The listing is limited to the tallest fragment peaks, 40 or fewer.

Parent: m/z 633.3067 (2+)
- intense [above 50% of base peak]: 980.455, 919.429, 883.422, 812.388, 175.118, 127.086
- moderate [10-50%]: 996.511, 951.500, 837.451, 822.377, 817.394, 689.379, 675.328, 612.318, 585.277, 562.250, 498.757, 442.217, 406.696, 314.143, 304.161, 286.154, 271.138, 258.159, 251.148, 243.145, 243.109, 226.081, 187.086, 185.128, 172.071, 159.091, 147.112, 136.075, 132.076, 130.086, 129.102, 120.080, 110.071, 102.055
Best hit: VWYNVENWR [90%]
Modified residues: none
Elemental formula: C60H80N16O15
Calculated monoisotopic mass: 1264.5989 Da
Share of listed intensity explained: 24%
Bonds covered: 3 of 8
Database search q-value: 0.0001
Protein's organism: Homo sapiens
Marked peaks:
mz,ion
102.055,imm(E)
136.075,imm(Y)
159.091,imm(W)
175.118,y1
258.159,a2
286.154,b2
817.394,y6
980.455,y7

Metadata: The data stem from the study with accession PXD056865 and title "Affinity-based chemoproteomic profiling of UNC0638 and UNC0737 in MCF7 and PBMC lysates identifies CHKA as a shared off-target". The sample was sourced from Homo sapiens. The sample: strain: peripheral blood mononuclear cells; material: whole cell lysate; extract: affinity pull-down on immobilised UNC0965 (biotinylated UNC0638). The enzyme used for digestion was trypsin. The spectra were recorded on Q Exactive. Note that fragments of known charge are reported as if singly charged.